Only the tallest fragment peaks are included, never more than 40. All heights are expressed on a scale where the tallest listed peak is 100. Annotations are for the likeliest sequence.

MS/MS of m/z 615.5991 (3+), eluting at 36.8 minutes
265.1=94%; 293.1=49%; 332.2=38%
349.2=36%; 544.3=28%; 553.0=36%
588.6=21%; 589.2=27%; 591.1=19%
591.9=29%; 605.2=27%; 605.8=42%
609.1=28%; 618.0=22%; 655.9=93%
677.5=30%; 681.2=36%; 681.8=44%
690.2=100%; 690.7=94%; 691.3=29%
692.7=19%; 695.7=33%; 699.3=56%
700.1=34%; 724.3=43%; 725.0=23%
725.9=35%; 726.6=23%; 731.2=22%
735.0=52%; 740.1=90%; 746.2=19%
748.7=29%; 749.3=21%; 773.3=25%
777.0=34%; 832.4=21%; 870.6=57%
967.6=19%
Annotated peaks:
349.2  y3+ +WGS
777.0  y14++
293.1  b2+ +YE
655.9  b11++
699.3  b12++ +S
748.7  b13++ +V
870.6  b15++ +WG
265.1  a2+
605.2  b10++ or y11++
773.3  y7+ or b6+
Best hit: YEEDVHANNHTSVWGS (0.85)
Monoisotopic mass: 1843.7762 Da
Precursor error: -0.4 ppm
Share of listed intensity explained: 32%
Cleavages seen: 5 of 15
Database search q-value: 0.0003
Specificity: one end was not made by the enzyme
Stretches of unproven order: Y1-E2, E3-T11, W14-G15

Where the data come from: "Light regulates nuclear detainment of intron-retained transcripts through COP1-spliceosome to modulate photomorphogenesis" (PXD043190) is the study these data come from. The sample derives from Arabidopsis thaliana. Sample conditions: genotype: DCS5 overexpression (YFP tag); treatment: immunoprecipitation bait DCS5 (YFP tag). Proteins were cut into peptides with trypsin. How were the spectra acquired? On Orbitrap Fusion, using HCD. Fragment m/z values are accurate only to about 0.5.